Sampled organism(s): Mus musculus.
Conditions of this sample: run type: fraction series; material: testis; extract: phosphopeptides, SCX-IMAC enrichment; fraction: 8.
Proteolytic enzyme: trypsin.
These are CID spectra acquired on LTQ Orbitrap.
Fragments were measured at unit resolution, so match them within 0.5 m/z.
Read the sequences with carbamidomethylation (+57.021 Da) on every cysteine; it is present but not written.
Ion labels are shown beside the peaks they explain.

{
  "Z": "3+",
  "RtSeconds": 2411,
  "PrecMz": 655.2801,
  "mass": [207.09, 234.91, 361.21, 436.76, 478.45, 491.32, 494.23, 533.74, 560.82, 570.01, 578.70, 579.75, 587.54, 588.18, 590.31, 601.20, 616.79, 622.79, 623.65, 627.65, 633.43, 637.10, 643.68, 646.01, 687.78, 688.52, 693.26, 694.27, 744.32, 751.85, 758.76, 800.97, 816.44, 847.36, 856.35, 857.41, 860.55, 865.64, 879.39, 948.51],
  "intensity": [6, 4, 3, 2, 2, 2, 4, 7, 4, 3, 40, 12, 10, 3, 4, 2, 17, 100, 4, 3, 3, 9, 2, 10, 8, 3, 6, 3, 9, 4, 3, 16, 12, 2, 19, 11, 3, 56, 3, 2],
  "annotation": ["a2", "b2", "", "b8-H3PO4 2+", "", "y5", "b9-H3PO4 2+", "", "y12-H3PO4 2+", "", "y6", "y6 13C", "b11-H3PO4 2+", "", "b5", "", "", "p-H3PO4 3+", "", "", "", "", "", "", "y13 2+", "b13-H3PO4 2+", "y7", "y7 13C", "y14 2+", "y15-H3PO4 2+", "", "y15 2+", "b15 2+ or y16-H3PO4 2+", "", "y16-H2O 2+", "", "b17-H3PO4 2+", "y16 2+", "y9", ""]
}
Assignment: SFEILRGS[Phospho]DGEDSASGEK
Probability: 99%
Chemical formula: C77H123N22O36P; Monoisotopic mass: 1962.8208 Da; Mass error: -1.2 ppm; Neutral mass: 1962.818 Da; Residues the ladder does not order: S1-F2, R6-D9, G10-E11, A14-K18